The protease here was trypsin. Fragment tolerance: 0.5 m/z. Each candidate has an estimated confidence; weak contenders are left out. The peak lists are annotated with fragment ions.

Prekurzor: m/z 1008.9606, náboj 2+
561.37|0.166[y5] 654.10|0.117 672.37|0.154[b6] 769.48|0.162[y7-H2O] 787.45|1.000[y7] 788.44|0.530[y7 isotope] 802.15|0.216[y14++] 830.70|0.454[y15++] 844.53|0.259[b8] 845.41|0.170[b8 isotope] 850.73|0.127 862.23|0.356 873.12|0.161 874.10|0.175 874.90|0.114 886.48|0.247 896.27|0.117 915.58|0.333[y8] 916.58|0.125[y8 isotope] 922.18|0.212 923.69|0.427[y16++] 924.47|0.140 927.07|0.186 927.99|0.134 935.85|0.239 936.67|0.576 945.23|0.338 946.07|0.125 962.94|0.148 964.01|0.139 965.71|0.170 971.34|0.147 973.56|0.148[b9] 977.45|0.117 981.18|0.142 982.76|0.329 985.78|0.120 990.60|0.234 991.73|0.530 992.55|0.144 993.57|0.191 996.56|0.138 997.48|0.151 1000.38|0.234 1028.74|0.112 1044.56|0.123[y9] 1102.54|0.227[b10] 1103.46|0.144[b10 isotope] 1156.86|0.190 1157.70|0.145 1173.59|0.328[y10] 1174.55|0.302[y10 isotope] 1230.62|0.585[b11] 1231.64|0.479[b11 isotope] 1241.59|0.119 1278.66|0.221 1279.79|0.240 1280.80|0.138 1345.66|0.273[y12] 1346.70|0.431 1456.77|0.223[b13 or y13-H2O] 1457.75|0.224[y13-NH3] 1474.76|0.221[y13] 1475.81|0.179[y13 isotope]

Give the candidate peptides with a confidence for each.
GNWGKEGDEEKPEGEEVK - 99%

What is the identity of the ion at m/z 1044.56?
m/z 1044.56 is assigned as y9, that is, the last 9 residues (EKPEGEEVK), charge 1+.

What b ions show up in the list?
b6, b8, b9, b10 and b11.